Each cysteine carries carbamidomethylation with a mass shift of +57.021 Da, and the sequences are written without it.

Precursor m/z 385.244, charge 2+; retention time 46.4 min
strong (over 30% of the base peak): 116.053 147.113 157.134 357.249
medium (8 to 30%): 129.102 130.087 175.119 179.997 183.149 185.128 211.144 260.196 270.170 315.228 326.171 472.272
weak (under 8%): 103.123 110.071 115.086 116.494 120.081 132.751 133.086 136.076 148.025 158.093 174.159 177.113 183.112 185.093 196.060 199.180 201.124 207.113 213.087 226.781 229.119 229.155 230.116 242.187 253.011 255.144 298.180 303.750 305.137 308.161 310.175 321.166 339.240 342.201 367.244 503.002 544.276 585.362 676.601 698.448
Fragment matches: 147.113 = y(1), 260.196 = y(2), 357.249 = y(3), 472.272 = y(4), 585.362 = y(5), 698.448 = y(6), 185.128 = b(2), 129.102 = y(1)-H2O, 130.087 = y(1)-NH3, 242.187 = y(2)-H2O, 339.240 = y(3)-H2O, 157.134 = a(2), 326.171 = int(IDP), 342.201 = int(LID)
Best hit: ALIDPLK (prob. 99%)
PTMs: none
Chemical formula: C36H64N8O10
Theoretical neutral mass: 768.4745 Da
Explained intensity: 43%
Bonds covered: 6 of 6
Protein match: Fatty acid synthase (FASN2, M9PB21)
Species: Drosophila melanogaster
Neutral mass: 768.473 Da

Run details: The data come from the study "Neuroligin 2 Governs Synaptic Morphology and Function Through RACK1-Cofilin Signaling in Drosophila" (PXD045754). The sample material stems from Drosophila melanogaster. The sample: extract: affinity pull-down. The protease used was trypsin. Peptides were fragmented with HCD and the spectra were recorded on Q Exactive.